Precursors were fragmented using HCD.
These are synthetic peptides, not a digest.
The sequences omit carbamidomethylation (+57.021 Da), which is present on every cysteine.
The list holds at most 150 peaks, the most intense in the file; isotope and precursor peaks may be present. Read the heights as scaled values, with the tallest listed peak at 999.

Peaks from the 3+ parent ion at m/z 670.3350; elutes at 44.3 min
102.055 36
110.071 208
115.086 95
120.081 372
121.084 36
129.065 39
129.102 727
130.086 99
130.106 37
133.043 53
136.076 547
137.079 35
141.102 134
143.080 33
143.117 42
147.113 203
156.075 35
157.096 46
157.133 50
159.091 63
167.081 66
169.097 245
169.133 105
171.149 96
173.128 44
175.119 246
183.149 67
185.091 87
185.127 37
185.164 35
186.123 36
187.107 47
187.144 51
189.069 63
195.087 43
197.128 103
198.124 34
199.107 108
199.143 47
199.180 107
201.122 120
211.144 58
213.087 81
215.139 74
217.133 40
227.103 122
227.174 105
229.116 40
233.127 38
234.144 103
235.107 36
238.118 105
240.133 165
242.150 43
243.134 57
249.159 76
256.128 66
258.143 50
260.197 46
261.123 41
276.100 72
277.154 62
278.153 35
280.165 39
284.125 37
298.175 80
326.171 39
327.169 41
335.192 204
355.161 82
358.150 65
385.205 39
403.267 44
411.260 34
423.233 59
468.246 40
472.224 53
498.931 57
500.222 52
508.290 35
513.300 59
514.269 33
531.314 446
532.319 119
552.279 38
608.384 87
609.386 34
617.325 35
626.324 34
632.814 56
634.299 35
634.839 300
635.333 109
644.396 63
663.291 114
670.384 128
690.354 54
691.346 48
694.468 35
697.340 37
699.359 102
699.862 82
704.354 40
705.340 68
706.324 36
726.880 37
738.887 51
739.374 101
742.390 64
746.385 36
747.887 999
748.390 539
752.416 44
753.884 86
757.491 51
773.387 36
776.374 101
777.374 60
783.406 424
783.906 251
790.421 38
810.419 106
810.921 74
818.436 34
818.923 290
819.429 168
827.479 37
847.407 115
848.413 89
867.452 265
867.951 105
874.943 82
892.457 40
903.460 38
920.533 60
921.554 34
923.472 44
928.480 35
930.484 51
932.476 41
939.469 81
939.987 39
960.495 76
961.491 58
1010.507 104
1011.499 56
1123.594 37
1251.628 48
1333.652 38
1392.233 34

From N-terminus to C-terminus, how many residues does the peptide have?
A total of 19 residues.

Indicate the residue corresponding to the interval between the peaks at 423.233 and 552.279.
Observed difference: 129.046. Matching residue: glutamate (E). Residue mass: 129.043.

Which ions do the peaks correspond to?
y13^2 747.887, immonium Y 136.076, y13^2 isotope 748.390, y14^2 783.406, immonium F 120.081, y11^2 634.839, y15^2 818.923, y16^2 867.452, y14^2 isotope 783.906, y1 175.119, y15^2 isotope 819.429, int PAA 240.133, int SPA-H2O 238.118, y16^2 isotope 867.951, y8-NH3 1010.507, y12^2 699.359, y13-NH3^2 739.374, int APEG 355.161, y12^2 isotope 699.862, y18^2 939.469, b3 276.100, int SPA 256.128, b2 189.069, y3 423.233, y12-H2O^2 690.354, y13-H2O^2 738.887, y5-NH3 691.346, int GAL 242.150, int PEGAL 468.246, y4 552.279, y6-NH3 790.421, int PEG 284.125, y9-NH3 1123.594, immonium F isotope 121.084, immonium E 102.055, immonium Y isotope 137.079, y11-NH3^2 626.324, y8^2 514.269

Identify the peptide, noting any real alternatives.
1) MGSPAAPEGALGYVREFTR - 99%

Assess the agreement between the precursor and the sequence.
The mass error is -0.2 ppm, as the calculated m/z is 670.3352.

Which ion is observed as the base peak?
It is y13^2 at m/z 747.887: the last 13 residues (PEGALGYVREFTR), charge 2+.